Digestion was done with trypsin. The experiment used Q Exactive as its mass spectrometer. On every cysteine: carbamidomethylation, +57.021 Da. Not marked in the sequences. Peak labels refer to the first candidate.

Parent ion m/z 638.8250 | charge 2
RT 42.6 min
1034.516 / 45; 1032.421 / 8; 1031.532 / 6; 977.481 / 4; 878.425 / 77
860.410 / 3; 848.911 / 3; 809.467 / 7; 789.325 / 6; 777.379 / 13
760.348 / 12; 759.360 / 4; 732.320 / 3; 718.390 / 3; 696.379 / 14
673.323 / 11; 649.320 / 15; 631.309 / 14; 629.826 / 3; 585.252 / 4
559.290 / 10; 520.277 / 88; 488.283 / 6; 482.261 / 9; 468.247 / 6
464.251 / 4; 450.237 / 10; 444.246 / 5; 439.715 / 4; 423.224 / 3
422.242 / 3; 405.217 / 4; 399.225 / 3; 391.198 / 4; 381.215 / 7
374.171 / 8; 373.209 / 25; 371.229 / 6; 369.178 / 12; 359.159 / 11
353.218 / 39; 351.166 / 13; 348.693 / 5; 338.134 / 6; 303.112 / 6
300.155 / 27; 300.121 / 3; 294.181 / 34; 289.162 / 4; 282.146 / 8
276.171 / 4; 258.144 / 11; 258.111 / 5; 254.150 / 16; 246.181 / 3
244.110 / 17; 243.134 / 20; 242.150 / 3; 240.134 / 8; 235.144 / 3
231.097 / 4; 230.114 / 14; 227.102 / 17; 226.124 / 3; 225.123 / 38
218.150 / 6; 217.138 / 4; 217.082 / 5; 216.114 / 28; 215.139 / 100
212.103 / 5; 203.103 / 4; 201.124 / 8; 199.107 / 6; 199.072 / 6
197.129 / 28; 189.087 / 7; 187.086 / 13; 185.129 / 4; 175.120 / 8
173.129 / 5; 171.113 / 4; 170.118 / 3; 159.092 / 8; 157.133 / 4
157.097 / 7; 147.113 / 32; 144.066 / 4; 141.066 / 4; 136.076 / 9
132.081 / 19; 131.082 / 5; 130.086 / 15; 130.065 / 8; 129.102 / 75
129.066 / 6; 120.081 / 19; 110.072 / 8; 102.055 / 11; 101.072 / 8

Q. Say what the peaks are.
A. 147.113 = y1 +K, 294.181 = y2 +F, 423.224 = y3 +E, 520.277 = y4 +P, 649.320 = y5 +E, 777.379 = y6 +Q, 878.425 = y7 +T, 439.715 = y7++, 1034.516 = y9 +GV, 243.134 = b2 +EL, 300.155 = b3 +G, 399.225 = b4 +V, 129.102 = y1-H2O, 130.086 = y1-NH3, 276.171 = y2-H2O, 405.217 = y3-H2O, 631.309 = y5-H2O, 759.360 = y6-H2O, 760.348 = y6-NH3, 860.410 = y7-H2O, 225.123 = b2-H2O, 282.146 = b3-H2O, 381.215 = b4-H2O, 482.261 = b5-H2O, 102.055 = a1, 215.139 = a2, 371.229 = a4, 629.826 = prec-H2O++, 157.097 = int. GV, 171.113 = int. LG, 173.129 = int. VT-CO, 199.107 = int. EP-CO, 201.124 = int. VT, 212.103 = int. TQ-H2O, 227.102 = int. EP, 230.114 = int. TQ, 240.134 = int. GVT-H2O, 258.111 = int. QE, 258.144 = int. GVT, 359.159 = int. TQE, 374.171 = int. PEF, 101.072 = imm. Q, 120.081 = imm. F

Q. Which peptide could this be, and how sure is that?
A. ELGVTQEPEFK [near certain, 99%]

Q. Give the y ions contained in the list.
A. y1, y2, y3, y4, y5, y6, y7 and y9.

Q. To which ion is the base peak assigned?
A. m/z 215.139 is a2: the first 2 residues (EL), charge 1+, minus CO.